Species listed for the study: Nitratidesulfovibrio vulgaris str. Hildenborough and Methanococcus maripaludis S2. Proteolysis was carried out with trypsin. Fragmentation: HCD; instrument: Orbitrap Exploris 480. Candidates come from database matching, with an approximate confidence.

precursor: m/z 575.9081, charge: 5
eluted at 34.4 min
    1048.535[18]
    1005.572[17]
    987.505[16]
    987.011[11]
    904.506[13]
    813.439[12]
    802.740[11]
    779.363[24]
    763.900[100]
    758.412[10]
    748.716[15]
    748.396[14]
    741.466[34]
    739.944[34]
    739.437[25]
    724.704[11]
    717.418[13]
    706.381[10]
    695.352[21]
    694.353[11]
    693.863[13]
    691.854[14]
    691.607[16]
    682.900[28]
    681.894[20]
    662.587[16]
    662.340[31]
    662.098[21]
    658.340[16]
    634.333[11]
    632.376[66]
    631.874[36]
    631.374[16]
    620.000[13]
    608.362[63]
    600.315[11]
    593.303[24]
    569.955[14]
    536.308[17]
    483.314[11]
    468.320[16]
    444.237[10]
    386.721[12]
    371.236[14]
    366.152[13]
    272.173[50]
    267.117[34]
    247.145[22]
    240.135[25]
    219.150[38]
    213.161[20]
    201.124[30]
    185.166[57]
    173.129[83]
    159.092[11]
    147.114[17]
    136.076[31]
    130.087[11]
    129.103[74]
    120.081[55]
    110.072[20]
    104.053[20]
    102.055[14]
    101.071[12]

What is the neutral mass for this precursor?
Multiplying (m/z − 1.00728) by 5 gives a neutral mass of 2874.504 Da.

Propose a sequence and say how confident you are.
LVEKYAAQDTELKALWEDHVLFEK, probability 0.99

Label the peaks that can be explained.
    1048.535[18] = unknown
    1005.572[17] = unknown
    987.505[16] = y16++ M+1
    987.011[11] = y16++
    904.506[13] = unknown
    813.439[12] = unknown
    802.740[11] = y20+++
    779.363[24] = unknown
    763.900[100] = unknown
    758.412[10] = b7-NH3+
    748.716[15] = unknown
    748.396[14] = y19+++
    741.466[34] = unknown
    739.944[34] = unknown
    739.437[25] = unknown
    724.704[11] = y18+++
    717.418[13] = unknown
    706.381[10] = unknown
    695.352[21] = unknown
    694.353[11] = unknown
    693.863[13] = y11++
    691.854[14] = unknown
    691.607[16] = unknown
    682.900[28] = unknown
    681.894[20] = unknown
    662.587[16] = unknown
    662.340[31] = unknown
    662.098[21] = unknown
    658.340[16] = y10++
    634.333[11] = unknown
    632.376[66] = unknown
    631.874[36] = unknown
    631.374[16] = unknown
    620.000[13] = y15+++
    608.362[63] = unknown
    600.315[11] = unknown
    593.303[24] = unknown
    569.955[14] = unknown
    536.308[17] = y4+
    483.314[11] = unknown
    468.320[16] = unknown
    444.237[10] = y7++
    386.721[12] = y6++
    371.236[14] = unknown
    366.152[13] = unknown
    272.173[50] = unknown
    267.117[34] = unknown
    247.145[22] = unknown
    240.135[25] = unknown
    219.150[38] = unknown
    213.161[20] = b2+
    201.124[30] = unknown
    185.166[57] = a2+
    173.129[83] = unknown
    159.092[11] = imm(W)
    147.114[17] = y1+
    136.076[31] = imm(Y)
    130.087[11] = y1-NH3+
    129.103[74] = y1-H2O+
    120.081[55] = imm(F)
    110.072[20] = imm(H)
    104.053[20] = unknown
    102.055[14] = imm(E)
    101.071[12] = imm(Q)

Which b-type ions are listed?
b2.

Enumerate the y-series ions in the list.
y1, y4, y6, y7, y10, y11, y15, y16, y18, y19 and y20.